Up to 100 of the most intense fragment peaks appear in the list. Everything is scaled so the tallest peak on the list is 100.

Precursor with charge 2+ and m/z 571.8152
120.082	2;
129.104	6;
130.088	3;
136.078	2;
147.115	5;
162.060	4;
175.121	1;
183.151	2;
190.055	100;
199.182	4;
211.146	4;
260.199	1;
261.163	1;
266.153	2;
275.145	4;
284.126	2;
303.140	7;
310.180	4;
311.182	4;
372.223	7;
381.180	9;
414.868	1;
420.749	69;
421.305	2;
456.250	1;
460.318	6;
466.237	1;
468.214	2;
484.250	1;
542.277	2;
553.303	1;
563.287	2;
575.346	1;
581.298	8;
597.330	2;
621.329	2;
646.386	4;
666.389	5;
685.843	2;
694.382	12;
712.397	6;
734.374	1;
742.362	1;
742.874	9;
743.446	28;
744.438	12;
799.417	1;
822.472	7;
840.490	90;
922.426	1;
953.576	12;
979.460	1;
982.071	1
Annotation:
- 129.104: y1-H2O+
- 130.088: y1-NH3+
- 147.115: y1+
- 162.060: a1+
- 183.151: internal-IP-CO
- 190.055: b1+
- 211.146: internal-IP
- 260.199: y2+
- 266.153: internal-PPA
- 275.145: a2+
- 284.126: internal-PAD
- 303.140: b2+
- 372.223: y7++
- 381.180: internal-PPAD
- 420.749: y8++
- 460.318: y4+
- 468.214: internal-PPADS
- 575.346: y5+
- 581.298: internal-PPADSL
- 597.330: internal-PADSLL
- 646.386: y6+
- 840.490: y8+
- 953.576: y9+
Top candidate: (ac)-M(ox)IPPADSLLK - 99%
Mods: acetylation on the N-terminus and oxidation on M1 | Elemental formula: C51H87N11O16S | Calculated monoisotopic mass: 1141.6053 Da | Error: +9.2 ppm | Share of listed intensity explained: 75% | Bonds covered: 8 of 9 | From protein: Axonemal dynein light intermediate polypeptide 1 (DNALI1, O14645) | Position in protein: 1-10 | Protein's organism: Homo sapiens

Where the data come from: Taxonomy: Homo sapiens. The digest was prepared with trypsin. Fragmented using HCD.